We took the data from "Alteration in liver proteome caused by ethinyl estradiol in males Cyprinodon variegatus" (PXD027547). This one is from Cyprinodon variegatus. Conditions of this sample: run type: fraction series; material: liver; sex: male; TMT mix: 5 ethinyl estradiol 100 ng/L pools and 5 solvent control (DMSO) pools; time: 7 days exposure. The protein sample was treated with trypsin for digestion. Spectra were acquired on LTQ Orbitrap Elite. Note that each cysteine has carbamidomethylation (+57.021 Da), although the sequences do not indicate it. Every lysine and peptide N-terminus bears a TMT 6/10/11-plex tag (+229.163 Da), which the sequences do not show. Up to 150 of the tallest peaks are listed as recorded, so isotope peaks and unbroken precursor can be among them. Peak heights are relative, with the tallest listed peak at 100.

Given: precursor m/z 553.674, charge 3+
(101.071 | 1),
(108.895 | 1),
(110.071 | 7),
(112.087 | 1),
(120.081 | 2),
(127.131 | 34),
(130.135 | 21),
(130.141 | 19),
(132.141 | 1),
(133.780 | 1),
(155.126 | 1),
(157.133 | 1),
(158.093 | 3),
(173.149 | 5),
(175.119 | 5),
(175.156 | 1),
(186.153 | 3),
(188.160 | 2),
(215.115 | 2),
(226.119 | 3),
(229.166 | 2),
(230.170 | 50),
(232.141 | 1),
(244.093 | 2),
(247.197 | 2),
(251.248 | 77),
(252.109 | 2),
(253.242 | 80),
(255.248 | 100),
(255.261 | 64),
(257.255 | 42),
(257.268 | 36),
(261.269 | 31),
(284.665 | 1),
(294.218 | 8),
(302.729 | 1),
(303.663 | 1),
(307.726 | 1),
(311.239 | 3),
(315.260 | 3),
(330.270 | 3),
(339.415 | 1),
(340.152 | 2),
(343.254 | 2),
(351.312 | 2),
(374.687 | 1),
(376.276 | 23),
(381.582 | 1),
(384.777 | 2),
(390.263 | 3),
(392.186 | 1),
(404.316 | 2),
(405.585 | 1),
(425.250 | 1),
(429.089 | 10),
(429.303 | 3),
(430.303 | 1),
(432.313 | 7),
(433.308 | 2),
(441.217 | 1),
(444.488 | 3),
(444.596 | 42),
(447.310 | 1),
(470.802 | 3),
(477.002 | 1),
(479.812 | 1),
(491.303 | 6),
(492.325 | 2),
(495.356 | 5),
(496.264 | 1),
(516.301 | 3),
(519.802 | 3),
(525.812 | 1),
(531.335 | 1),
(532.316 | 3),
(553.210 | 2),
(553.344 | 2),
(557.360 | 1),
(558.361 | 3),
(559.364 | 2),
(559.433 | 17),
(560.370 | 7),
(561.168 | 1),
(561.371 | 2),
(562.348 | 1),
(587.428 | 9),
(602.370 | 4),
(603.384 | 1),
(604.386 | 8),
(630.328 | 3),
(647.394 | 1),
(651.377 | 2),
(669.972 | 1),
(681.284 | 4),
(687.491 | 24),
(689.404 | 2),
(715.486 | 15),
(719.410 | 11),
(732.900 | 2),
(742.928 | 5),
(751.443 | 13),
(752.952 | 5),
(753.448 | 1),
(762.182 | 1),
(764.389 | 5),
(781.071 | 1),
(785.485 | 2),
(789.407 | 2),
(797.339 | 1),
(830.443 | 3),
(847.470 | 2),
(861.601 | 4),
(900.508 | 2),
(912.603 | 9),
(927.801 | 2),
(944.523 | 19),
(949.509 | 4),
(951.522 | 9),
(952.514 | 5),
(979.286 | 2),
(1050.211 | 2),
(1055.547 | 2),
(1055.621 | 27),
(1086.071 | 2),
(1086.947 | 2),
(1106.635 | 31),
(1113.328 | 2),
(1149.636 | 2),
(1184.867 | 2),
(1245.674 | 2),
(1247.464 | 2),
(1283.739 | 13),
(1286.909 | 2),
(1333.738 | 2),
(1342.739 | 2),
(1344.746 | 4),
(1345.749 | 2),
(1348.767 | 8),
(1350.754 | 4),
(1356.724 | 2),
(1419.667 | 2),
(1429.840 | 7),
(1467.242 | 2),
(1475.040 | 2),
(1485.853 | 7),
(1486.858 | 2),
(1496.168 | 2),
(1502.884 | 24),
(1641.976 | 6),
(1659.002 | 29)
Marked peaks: imm Q (101.071), reporter (127.131), reporter (130.135), reporter (130.141), whole tag (230.170), b1^2+ (294.218), y1 (376.276), b4^2+ (470.802), y2 (491.303), b5-17^2+ (519.802), a1 (559.433), b1 (587.428), y3 (604.386), a2 (687.491), b2 (715.486), y4 (719.410), y5-17 (830.443), y5 (847.470), y6 (944.523), y7-17 (1055.547), b5 (1055.621), b7 (1283.739), precursor (1659.002)
Assignment: KQPQDLDK, 0.99
PTMs: only the fixed ones; Elemental formula: C65[13C]12H130N15[15N]3O21; Share of listed intensity explained: 29%; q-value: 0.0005; Protein: Selenoprotein J (A0A3Q2CHN5); Protein's organism: Cyprinodon variegatus